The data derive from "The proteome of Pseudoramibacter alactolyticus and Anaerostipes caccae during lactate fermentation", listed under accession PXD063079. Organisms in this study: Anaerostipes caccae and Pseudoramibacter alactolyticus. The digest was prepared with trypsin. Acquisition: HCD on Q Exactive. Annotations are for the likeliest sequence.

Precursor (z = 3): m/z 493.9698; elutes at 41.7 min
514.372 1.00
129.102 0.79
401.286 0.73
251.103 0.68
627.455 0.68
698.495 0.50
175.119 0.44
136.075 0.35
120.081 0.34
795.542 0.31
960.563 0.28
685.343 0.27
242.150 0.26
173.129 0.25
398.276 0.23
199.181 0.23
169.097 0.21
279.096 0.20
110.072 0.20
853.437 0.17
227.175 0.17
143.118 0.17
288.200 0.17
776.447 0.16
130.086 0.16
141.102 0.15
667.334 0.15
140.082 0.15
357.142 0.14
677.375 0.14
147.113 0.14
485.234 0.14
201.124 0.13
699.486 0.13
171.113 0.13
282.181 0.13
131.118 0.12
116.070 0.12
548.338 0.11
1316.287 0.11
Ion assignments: 141.10 [int. PA-CO], 169.10 [int. PA], 173.13 [a2], 175.12 [y1], 199.18 [int. LL-CO], 201.12 [b2], 227.18 [int. LL], 282.18 [int. PAL], 288.20 [y2], 357.14 [int. PDGS], 398.28 [y7++], 401.29 [y3], 514.37 [y4], 627.46 [y5], 667.33 [b7-H2O], 685.34 [b7], 698.50 [y6], 795.54 [y7], 853.44 [b9]
Suggested sequence: LSKPDGSPALLLLR
Conf.: near certain, 99%
Chemical formula: C67H118N18O19
Precursor error: +3.7 ppm
Cleavages seen: 8 of 13
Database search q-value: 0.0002
Measured neutral mass: 1478.888 Da
Order not fixed by the main ion series: L1-S2, K3-S7